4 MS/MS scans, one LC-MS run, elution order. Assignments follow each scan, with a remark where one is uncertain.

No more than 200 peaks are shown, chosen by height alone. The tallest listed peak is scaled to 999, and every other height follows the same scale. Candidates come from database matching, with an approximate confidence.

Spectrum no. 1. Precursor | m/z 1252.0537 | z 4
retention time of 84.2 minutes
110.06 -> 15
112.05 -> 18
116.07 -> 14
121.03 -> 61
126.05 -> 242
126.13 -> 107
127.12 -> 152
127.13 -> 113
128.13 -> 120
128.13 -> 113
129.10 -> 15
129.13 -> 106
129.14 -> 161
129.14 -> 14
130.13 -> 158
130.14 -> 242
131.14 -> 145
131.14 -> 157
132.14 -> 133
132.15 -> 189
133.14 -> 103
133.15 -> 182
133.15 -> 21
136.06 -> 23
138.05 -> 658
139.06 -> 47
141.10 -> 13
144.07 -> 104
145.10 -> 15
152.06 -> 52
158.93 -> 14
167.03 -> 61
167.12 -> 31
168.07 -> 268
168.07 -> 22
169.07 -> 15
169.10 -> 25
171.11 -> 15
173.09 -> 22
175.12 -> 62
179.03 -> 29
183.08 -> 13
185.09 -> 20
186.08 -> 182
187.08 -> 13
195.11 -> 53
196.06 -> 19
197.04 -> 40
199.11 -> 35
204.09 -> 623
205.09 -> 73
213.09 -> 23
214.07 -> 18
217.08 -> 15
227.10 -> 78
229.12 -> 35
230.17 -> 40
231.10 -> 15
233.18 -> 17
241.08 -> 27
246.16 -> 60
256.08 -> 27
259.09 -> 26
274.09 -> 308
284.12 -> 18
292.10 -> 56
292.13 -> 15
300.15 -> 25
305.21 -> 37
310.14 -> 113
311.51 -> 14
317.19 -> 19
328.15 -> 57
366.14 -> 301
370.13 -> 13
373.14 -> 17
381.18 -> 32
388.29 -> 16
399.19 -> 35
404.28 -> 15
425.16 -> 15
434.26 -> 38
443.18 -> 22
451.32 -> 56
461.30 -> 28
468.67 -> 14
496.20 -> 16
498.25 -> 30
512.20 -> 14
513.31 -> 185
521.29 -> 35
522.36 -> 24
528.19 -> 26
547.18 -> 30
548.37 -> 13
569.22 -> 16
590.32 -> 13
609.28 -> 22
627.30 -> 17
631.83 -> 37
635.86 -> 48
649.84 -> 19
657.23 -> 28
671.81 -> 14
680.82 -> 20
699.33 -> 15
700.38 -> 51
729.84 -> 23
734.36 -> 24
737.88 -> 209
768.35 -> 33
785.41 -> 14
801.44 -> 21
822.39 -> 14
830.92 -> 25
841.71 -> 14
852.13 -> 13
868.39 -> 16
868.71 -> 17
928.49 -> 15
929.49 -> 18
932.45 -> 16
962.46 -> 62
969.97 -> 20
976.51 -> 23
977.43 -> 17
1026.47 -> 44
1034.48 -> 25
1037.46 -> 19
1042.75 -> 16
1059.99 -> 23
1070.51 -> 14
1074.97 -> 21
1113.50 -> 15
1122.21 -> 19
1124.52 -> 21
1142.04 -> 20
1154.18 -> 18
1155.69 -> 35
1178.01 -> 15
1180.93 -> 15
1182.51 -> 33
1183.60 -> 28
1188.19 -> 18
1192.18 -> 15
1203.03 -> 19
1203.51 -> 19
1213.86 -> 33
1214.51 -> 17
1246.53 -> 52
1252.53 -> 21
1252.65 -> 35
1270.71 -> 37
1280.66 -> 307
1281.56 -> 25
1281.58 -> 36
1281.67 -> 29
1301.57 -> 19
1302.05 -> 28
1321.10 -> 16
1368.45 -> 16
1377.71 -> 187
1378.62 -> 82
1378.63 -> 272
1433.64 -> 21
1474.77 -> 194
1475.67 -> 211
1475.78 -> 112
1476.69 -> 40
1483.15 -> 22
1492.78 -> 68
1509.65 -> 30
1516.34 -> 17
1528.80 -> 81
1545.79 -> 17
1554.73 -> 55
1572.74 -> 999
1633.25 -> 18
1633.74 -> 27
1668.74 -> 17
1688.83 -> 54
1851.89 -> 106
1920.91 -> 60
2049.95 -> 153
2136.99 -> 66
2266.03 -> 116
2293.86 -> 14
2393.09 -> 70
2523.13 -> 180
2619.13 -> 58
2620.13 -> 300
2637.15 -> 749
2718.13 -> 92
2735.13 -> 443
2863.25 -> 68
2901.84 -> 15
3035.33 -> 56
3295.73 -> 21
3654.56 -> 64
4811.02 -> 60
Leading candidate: (+304.21)-ESTTK(+304.21)DEEC(+57.02)YSES(+79.97)EQEDPETAVEAPPPPSASATSS(+79.97)PVAAR, probability 40% / (+304.21)-ESTTK(+304.21)DEEC(+57.02)YS(+79.97)ESEQEDPETAVEAPPPPSASATSS(+79.97)PVAAR, probability 20% / (+304.21)-ESTTK(+304.21)DEEC(+57.02)YSES(+79.97)EQEDPETAVEAPPPPSASATS(+79.97)SPVAAR, probability 10% / (+304.21)-ESTTK(+304.21)DEEC(+57.02)YSES(+79.97)EQEDPETAVEAPPPPSAS(+79.97)ATSSPVAAR, probability 10%
The fragments leave the site open.
Assigned peaks for the first candidate: 126.13 (reporter); 127.12 (reporter); 127.13 (reporter); 128.13 (reporter); 128.13 (reporter); 129.13 (reporter); 129.14 (reporter); 129.14 (reporter); 130.13 (reporter); 130.14 (reporter); 131.14 (reporter); 131.14 (reporter); 132.14 (reporter); 132.15 (reporter); 133.14 (reporter); 133.15 (reporter); 133.15 (reporter); 141.10 (int(AP-CO)); 145.10 (int(TA-CO)); 167.12 (int(PP-CO)); 169.10 (int(AP)); 171.11 (int(AV)); 173.09 (int(TA)); 175.12 (y1); 185.09 (int(PS)); 195.11 (int(PP)); 199.11 (int(PE-CO)); 213.09 (int(DP)); 217.08 (int(SE)); 227.10 (int(PE)); 229.12 (int(VE)); 231.10 (int(ET)); 241.08 (int(EE-H2O)); 246.16 (y2); 259.09 (int(EE)); 300.15 (int(AVE)); 305.21 (whole tag); 310.14 (int(PET-H2O)); 317.19 (y3); 328.15 (int(PET)); 373.14 (int(QED)); 399.19 (int(PETA)); 434.26 (b1); 443.18 (int(DPET)); 498.25 (int(PETAV)); 513.31 (y5); 521.29 (b2); 627.30 (int(PETAVE)); 635.86 (b6²⁺); 680.82 (y14-H2O²⁺); 700.38 (b7²⁺); 737.88 (y16-H3PO4²⁺); 822.39 (y17²⁺); 868.39 (y8); 928.49 (y10-H3PO4); 929.49 (y10-H3PO4 isotope); 969.97 (b11²⁺); 1026.47 (y10); 1034.48 (b12²⁺); 1155.69 (b5); 1182.51 (b14²⁺); 1183.60 (y13-H3PO4); 1246.53 (b15²⁺); 1270.71 (b6); 1280.66 (y14-H3PO4); 1281.58 (y13); 1302.05 (b16-H2O²⁺); 1377.71 (y15-H3PO4); 1378.63 (y14); 1474.77 (y16-H3PO4); 1475.78 (y16-H3PO4 isotope); 1483.15 (b20-H3PO4²⁺); 1528.80 (b8); 1545.79 (y17-H3PO4); 1554.73 (y16-H2O); 1572.74 (y16); 1688.83 (b9); 1851.89 (b10); 1920.91 (b11-H2O); 2049.95 (b12-H2O); 2136.99 (b13-H3PO4); 2266.03 (b14-H3PO4); 2523.13 (b16-H3PO4); 2718.13 (b17-H2O)

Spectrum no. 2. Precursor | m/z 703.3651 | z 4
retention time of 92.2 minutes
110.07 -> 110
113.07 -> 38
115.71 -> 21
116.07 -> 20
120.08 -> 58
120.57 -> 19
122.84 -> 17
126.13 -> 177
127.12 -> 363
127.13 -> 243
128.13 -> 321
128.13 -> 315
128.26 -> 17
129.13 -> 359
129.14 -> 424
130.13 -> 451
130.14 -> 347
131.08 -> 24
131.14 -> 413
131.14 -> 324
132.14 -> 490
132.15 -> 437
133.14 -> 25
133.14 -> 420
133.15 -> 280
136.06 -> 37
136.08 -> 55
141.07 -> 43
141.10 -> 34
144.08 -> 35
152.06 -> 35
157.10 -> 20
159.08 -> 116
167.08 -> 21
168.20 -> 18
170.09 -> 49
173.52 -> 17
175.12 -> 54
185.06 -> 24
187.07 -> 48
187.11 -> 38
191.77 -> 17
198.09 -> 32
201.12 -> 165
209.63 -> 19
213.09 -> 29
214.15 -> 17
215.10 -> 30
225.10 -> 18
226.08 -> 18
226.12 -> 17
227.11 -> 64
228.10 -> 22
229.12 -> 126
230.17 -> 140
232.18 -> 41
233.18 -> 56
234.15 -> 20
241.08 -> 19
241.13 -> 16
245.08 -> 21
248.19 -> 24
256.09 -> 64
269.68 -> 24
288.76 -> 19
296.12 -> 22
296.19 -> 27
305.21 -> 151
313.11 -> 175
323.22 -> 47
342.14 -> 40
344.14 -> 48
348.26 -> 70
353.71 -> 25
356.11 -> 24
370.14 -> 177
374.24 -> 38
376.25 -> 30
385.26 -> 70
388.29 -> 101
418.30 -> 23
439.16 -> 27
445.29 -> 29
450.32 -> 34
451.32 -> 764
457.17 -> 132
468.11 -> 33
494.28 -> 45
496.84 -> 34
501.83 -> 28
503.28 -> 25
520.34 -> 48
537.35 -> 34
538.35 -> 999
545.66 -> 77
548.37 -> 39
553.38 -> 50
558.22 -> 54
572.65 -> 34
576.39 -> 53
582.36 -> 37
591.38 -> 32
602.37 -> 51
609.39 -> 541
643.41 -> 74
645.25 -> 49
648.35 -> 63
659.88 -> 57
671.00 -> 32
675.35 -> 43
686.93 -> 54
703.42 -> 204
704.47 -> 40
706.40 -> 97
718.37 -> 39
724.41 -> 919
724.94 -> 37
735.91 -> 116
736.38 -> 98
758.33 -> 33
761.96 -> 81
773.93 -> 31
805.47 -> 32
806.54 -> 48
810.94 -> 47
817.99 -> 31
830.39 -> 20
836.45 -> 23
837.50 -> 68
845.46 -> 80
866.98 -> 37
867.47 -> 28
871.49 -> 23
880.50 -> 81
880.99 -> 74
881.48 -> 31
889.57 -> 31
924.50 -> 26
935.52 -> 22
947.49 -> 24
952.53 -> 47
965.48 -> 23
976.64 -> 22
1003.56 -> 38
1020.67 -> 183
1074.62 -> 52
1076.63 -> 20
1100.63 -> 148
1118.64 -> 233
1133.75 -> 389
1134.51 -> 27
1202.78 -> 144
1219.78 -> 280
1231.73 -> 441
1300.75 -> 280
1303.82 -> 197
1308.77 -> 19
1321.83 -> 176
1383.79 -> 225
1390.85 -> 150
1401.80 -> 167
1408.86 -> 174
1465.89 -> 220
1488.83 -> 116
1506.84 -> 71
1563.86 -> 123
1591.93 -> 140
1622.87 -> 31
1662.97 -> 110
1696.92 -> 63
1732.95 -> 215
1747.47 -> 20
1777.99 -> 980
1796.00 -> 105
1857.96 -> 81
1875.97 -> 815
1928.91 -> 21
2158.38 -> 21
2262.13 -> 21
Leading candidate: (+304.21)-S(+79.97)K(+304.21)TLLSTSGGS(+79.97)ADIDASK(+304.21), probability 95% / (+304.21)-SK(+304.21)T(+79.97)LLSTSGGS(+79.97)ADIDASK(+304.21), probability 5%
The fragments leave the site open.
Assigned peaks for the first candidate: 126.13 (reporter); 127.12 (reporter); 127.13 (reporter); 128.13 (reporter); 128.13 (reporter); 129.13 (reporter); 129.14 (reporter); 130.13 (reporter); 130.14 (reporter); 131.08 (int(AS-CO)); 131.14 (reporter); 131.14 (reporter); 132.14 (reporter); 132.15 (reporter); 133.14 (reporter); 133.14 (reporter); 133.15 (reporter); 141.07 (int(AS-H2O)); 159.08 (int(AS)); 187.07 (int(AD)); 201.12 (int(LS)); 229.12 (int(DI)); 269.68 (y2²⁺); 296.19 (y3-H2O²⁺); 305.21 (whole tag); 344.14 (int(DID)); 353.71 (y4-H2O²⁺); 451.32 (y1); 494.28 (b3-H2O²⁺); 503.28 (b3²⁺); 520.34 (y2-H2O); 538.35 (y2); 591.38 (y3-H2O); 609.39 (y3); 659.88 (b6²⁺); 706.40 (y4-H2O); 724.41 (y4); 761.96 (b10-H3PO4²⁺); 806.54 (b2-H3PO4); 810.94 (b10²⁺); 837.50 (y5); 845.46 (b11-H3PO4²⁺); 952.53 (y6); 1020.67 (b4-H3PO4); 1100.63 (b4-H2O); 1118.64 (b4); 1133.75 (b5-H3PO4); 1231.73 (b5); 1300.75 (b6-H2O); 1321.83 (b7-H3PO4); 1401.80 (b7-H2O); 1408.86 (b8-H3PO4); 1465.89 (b9-H3PO4); 1488.83 (b8-H2O); 1506.84 (b8); 1563.86 (b9); 1875.97 (b13-H3PO4); 2262.13 (b17-H3PO4)

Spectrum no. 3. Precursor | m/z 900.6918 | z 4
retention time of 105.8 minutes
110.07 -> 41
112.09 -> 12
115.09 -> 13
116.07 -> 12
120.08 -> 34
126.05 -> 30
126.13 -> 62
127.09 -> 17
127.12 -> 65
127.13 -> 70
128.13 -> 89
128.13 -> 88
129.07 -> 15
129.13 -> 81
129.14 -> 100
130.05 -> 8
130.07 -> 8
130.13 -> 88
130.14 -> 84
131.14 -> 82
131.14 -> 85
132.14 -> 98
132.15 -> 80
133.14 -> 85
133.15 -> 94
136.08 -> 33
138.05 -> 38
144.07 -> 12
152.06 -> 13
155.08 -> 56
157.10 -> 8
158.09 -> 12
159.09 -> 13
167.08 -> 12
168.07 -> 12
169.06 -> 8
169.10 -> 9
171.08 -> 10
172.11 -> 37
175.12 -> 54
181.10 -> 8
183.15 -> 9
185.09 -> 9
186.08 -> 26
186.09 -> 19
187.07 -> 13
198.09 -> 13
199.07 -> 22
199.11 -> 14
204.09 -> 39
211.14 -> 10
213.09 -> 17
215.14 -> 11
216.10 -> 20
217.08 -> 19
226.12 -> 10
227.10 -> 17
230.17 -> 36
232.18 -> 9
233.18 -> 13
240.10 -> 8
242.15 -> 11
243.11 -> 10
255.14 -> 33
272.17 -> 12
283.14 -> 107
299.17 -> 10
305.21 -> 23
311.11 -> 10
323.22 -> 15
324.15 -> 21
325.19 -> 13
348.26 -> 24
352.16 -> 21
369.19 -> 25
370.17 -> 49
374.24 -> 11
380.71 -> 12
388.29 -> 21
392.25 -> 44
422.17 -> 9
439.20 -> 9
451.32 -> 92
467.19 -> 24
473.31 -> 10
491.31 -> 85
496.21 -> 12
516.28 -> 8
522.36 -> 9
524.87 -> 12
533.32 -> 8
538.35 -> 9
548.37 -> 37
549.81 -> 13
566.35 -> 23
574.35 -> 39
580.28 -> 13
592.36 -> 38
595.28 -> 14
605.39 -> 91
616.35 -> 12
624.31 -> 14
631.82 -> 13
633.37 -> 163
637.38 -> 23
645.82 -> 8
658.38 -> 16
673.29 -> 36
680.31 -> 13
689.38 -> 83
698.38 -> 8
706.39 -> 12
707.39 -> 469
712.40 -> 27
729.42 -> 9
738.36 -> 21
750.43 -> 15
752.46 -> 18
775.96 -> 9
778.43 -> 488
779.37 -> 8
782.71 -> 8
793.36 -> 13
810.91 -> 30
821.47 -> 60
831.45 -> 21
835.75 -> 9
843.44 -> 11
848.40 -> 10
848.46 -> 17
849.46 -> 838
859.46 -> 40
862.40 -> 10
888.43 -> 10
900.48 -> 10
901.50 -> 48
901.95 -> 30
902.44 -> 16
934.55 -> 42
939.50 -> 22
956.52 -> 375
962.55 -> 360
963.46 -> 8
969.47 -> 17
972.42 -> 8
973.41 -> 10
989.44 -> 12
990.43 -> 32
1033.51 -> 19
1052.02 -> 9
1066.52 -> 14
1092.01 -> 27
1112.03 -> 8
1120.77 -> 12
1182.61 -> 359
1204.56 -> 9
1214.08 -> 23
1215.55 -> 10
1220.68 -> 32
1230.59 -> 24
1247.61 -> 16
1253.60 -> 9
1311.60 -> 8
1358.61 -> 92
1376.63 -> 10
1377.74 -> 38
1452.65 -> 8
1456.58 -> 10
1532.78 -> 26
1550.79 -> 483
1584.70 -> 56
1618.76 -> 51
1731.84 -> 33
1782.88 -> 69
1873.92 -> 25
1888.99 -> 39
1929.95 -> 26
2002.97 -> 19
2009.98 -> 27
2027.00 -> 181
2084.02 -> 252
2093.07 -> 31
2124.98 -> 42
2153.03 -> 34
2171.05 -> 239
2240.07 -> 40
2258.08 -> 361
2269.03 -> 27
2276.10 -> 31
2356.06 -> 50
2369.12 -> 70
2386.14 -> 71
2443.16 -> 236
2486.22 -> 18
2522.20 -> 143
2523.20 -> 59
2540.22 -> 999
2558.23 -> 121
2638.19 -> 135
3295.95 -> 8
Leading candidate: (+304.21)-SVTDAALPGQSSGPFYS(+79.97)PRDPEPPEPLTFR, probability 99%
Assigned peaks: 112.09 (immonium R-NH3); 120.08 (immonium F); 126.13 (reporter); 127.09 (int(PG-CO)); 127.12 (reporter); 127.13 (reporter); 128.13 (reporter); 128.13 (reporter); 129.13 (reporter); 129.14 (reporter); 130.13 (reporter); 130.14 (reporter); 131.14 (reporter); 131.14 (reporter); 132.14 (reporter); 132.15 (reporter); 133.14 (reporter); 133.15 (reporter); 136.08 (immonium Y); 155.08 (int(PG)); 158.09 (y1-NH3); 175.12 (y1); 183.15 (int(LP-CO)); 185.09 (int(DP-CO)); 186.09 (int(GQ)); 187.07 (int(DA)); 198.09 (int(QS-H2O)); 199.07 (int(TD-H2O)); 199.11 (int(PE-CO)); 211.14 (int(LP)); 213.09 (int(DP)); 215.14 (int(LT)); 216.10 (int(QS)); 217.08 (int(TD)); 227.10 (int(PE)); 283.14 (int(PGQ)); 305.21 (whole tag); 324.15 (int(PEP)); 369.19 (int(PRD)); 370.17 (int(PGQS)); 392.25 (b1); 473.31 (b2-H2O); 491.31 (b2); 574.35 (b3-H2O); 592.36 (b3); 595.28 (int(PRDPE)); 616.35 (y5-NH3); 633.37 (y5); 689.38 (b4-H2O); 707.39 (b4); 750.43 (a5); 778.43 (b5); 821.47 (a6); 831.45 (b6-H2O); 849.46 (b6); 859.46 (y7); 934.55 (a7); 939.50 (y8-NH3); 956.52 (y8); 962.55 (b7); 1182.61 (y10); 1532.78 (y13-H2O); 1550.79 (y13); 1782.88 (y15-H3PO4); 1929.95 (y16-H3PO4); 2027.00 (y17-H3PO4); 2084.02 (y18-H3PO4); 2124.98 (y17); 2171.05 (y19-H3PO4); 2258.08 (y20-H3PO4); 2269.03 (y19); 2356.06 (y20); 2386.14 (y21-H3PO4); 2443.16 (y22-H3PO4); 2540.22 (y23-H3PO4); 2638.19 (y23)

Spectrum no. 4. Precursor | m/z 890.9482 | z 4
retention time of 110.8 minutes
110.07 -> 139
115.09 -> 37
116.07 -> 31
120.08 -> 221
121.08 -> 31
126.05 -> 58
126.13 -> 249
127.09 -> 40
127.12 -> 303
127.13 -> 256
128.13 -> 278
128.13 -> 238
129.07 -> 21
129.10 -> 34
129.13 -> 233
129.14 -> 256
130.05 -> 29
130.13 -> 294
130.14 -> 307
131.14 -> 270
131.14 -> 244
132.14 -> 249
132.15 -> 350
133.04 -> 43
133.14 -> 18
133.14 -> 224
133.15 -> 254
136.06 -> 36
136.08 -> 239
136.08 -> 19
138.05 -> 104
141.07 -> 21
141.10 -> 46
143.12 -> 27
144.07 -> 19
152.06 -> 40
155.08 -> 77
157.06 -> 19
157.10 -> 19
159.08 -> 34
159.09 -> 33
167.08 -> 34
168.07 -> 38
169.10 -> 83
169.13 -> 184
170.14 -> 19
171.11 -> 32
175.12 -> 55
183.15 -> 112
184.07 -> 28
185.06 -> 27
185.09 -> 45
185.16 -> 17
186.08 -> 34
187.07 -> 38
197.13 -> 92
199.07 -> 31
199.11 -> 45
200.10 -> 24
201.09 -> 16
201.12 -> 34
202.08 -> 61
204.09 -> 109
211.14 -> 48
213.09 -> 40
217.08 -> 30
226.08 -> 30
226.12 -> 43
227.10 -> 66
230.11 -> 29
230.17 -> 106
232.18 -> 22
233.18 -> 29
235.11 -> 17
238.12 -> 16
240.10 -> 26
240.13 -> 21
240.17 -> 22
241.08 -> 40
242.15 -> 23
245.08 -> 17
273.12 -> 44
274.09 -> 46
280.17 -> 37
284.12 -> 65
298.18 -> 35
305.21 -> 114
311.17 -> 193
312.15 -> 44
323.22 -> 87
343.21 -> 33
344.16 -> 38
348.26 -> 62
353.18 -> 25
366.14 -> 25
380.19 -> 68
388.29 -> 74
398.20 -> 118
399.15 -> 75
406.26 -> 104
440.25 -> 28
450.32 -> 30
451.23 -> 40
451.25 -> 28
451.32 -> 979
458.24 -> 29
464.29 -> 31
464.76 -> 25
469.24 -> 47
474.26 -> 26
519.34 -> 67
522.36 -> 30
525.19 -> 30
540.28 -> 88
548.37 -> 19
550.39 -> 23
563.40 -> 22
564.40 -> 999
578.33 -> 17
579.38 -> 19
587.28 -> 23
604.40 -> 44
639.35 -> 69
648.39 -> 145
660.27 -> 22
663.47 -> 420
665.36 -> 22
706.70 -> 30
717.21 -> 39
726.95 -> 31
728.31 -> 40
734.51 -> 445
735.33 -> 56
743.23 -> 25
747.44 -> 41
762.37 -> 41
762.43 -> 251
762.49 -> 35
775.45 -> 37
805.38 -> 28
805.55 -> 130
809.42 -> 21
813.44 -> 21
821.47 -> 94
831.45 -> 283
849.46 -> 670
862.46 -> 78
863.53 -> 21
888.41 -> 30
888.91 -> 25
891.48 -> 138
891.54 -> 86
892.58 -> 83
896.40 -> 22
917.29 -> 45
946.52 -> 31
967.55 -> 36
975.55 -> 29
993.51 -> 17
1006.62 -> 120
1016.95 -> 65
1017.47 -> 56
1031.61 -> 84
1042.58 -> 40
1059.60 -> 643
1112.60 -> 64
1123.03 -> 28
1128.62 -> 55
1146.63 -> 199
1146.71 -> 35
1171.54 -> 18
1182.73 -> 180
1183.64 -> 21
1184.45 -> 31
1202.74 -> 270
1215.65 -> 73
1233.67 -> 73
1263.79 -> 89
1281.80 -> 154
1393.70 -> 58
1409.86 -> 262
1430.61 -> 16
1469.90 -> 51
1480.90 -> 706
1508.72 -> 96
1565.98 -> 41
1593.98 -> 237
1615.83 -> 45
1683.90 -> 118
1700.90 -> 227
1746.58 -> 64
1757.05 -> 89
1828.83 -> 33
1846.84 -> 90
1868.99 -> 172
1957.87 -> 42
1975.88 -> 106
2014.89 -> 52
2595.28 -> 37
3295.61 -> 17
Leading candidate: (+304.21)-TLENSPISSC(+57.02)DTS(+79.97)DAEGPLPVNSAAVLK(+304.21), probability 70% / (+304.21)-TLENSPISSC(+57.02)DT(+79.97)SDAEGPLPVNSAAVLK(+304.21), probability 30%
The fragments leave the site open.
Assigned peaks for the first candidate: 126.13 (reporter); 127.09 (int(GP-CO)); 127.12 (reporter); 127.13 (reporter); 128.13 (reporter); 128.13 (reporter); 129.13 (reporter); 129.14 (reporter); 130.13 (reporter); 130.14 (reporter); 131.14 (reporter); 131.14 (reporter); 132.14 (reporter); 132.15 (reporter); 133.04 (immonium C(cam)); 133.14 (reporter); 133.14 (reporter); 133.15 (reporter); 141.07 (int(SA-H2O)); 143.12 (int(AV-CO)); 155.08 (int(GP)); 157.10 (int(SP-CO)); 159.08 (int(SA)); 167.08 (int(SP-H2O)); 169.13 (int(PV-CO)); 170.14 (int(PV-CO) isotope); 171.11 (int(AV)); 183.15 (int(PI-CO)); 184.07 (int(NS-H2O)); 185.09 (int(SP)); 187.07 (int(DA)); 197.13 (int(PV)); 199.07 (int(DT-H2O)); 201.09 (int(AE)); 201.12 (int(IS)); 202.08 (int(NS)); 211.14 (int(PI)); 217.08 (int(DT)); 230.11 (int(SAA)); 242.15 (int(AAV)); 273.12 (int(NSA)); 280.17 (int(SPI-H2O)); 284.12 (int(EGP)); 298.18 (int(SPI)); 305.21 (whole tag); 311.17 (int(PVN)); 344.16 (int(NSAA)); 398.20 (int(PVNS)); 406.26 (b1); 451.32 (y1); 469.24 (int(PVNSA)); 519.34 (b2); 540.28 (int(PVNSAA)); 564.40 (y2); 648.39 (b3); 660.27 (int(PISSC(+57.02)D)); 663.47 (y3); 734.51 (y4); 762.43 (b4); 805.55 (y5); 821.47 (a5); 831.45 (b5-H2O); 849.46 (b5); 892.58 (y6); 946.52 (b6); 1006.62 (y7); 1031.61 (a7); 1042.58 (b7-NH3); 1059.60 (b7); 1128.62 (b8-H2O); 1146.63 (b8); 1202.74 (y9); 1215.65 (b9-H2O); 1233.67 (b9); 1393.70 (b10); 1469.90 (y12); 1508.72 (b11)

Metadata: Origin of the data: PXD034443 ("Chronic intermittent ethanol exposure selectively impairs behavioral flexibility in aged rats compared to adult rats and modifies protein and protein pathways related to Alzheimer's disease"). Taxon: Rattus norvegicus. Experimental condition: material: hippocampus; time: aged (70 weeks old at start); extract: phosphopeptide enrichment; tmt mix: ethanol gavage and water gavage rats; fraction: 11. Enzyme used for proteolysis: trypsin. MS used: Q Exactive HF.